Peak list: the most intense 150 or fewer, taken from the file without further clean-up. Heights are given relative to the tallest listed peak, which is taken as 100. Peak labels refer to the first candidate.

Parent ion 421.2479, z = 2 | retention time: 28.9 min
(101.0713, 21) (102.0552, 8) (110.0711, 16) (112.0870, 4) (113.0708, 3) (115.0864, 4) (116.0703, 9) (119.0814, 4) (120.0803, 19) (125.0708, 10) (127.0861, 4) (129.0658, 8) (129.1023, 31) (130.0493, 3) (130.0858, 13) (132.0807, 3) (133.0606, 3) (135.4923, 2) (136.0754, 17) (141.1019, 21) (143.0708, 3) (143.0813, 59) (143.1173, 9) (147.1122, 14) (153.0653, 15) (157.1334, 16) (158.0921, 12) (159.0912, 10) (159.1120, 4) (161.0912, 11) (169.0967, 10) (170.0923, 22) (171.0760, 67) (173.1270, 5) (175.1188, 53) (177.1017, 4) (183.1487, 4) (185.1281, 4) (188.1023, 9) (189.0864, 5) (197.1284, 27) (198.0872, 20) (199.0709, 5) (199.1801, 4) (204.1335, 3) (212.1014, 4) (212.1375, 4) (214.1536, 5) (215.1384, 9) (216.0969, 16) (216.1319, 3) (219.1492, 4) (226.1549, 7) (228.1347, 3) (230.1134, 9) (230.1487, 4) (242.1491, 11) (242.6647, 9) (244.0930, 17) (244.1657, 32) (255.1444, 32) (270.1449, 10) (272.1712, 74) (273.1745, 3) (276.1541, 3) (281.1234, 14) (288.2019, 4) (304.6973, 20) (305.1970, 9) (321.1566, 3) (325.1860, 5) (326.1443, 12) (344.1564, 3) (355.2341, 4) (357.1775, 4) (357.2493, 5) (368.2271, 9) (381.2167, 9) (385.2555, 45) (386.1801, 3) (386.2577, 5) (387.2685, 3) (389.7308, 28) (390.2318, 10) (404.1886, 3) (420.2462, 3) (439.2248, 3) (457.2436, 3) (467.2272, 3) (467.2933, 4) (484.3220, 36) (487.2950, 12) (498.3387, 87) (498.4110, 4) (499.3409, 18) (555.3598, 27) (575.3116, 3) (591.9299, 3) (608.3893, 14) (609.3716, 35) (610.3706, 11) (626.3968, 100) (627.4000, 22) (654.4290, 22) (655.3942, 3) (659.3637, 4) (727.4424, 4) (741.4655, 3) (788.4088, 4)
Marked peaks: 101.0713 imm Q, 112.0870 imm R-NH3, 158.0921 y1-NH3, 175.1188 y1, 188.1023 a2, 198.0872 b2-H2O, 216.0969 b2, 255.1444 y2-NH3, 272.1712 y2, 273.1745 y2 isotope, 326.1443 b3-H2O, 344.1564 b3, 355.2341 int(QLL), 368.2271 y3-NH3, 385.2555 y3, 386.2577 y3 isotope, 439.2248 b4-H2O, 457.2436 b4, 498.3387 y4, 499.3409 y4 isotope, 609.3716 y5-NH3, 610.3706 y5-NH3 isotope, 626.3968 y5, 627.4000 y5 isotope, 727.4424 y6
Putative peptide: [+57.0215]-GTQLLPR
How sure: 85%
Other possibilities: something else 15%
Mods: carbamidomethylation on the N-terminus
Chemical formula: C36H64N12O11
Calculated mass: 840.4818 Da
Error: -0.6 ppm
Explained intensity: 41%
Backbone bonds with an ion: 6 of 6
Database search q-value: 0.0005
Species: Mus musculus
Residues the ladder does not order: none

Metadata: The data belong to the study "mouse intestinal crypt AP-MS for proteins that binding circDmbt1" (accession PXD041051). The specimen is from Mus musculus. The sample: material: intestinal crypt protein extract; treatment: circDmbt1 RNA probe pull-down; extract: biotin RNA probe pull-down eluate. Digestion enzyme: trypsin. Fragment spectra were generated by HCD and measured on Q Exactive.